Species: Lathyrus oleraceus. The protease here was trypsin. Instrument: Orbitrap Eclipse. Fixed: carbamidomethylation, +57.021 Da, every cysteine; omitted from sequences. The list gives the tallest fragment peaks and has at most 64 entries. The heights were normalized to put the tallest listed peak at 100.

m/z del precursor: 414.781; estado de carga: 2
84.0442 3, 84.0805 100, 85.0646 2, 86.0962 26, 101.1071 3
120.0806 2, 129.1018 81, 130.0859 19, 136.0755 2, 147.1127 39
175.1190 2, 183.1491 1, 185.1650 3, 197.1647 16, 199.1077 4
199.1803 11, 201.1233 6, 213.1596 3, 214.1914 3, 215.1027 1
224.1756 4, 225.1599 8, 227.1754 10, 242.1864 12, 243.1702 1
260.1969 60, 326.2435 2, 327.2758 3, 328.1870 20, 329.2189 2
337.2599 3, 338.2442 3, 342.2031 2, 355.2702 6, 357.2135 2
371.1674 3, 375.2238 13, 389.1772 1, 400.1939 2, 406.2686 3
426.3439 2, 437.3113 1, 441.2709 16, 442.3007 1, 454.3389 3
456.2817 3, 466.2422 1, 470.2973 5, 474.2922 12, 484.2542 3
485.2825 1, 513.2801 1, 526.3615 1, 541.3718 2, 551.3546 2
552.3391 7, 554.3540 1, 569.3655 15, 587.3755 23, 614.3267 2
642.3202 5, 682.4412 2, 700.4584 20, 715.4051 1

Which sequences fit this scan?
KLIVDIK, probability 0.99

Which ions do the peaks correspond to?
84.0805	Imm-K-NH3
86.0962	Imm-L/I
101.1071	a1
129.1018	y1-H2O
130.0859	y1-NH3
147.1127	y1
185.1650	internal-IV-CO
199.1803	internal-LI-CO
213.1596	internal-IV
214.1914	a2
215.1027	internal-VD
224.1756	b2-H2O
225.1599	b2-NH3
227.1754	internal-LI
242.1864	b2
243.1702	y2-NH3
260.1969	y2
326.2435	internal-LIV
327.2758	a3
328.1870	internal-IVD
337.2599	b3-H2O
338.2442	b3-NH3
355.2702	b3
357.2135	y3-H2O
375.2238	y3
406.2686	precursor-NH3^2+
426.3439	a4
437.3113	b4-NH3
441.2709	internal-LIVD
454.3389	b4
456.2817	y4-H2O
474.2922	y4
541.3718	a5
551.3546	b5-H2O
552.3391	b5-NH3
569.3655	b5
587.3755	y5
700.4584	y6

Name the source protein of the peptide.
Protein TRIGALACTOSYLDIACYLGLYCEROL 4, chloroplastic (KIW84_046252, A0A9D5AVA2, Pisum sativum), residues 103 to 109.

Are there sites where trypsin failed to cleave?
1, namely after K1.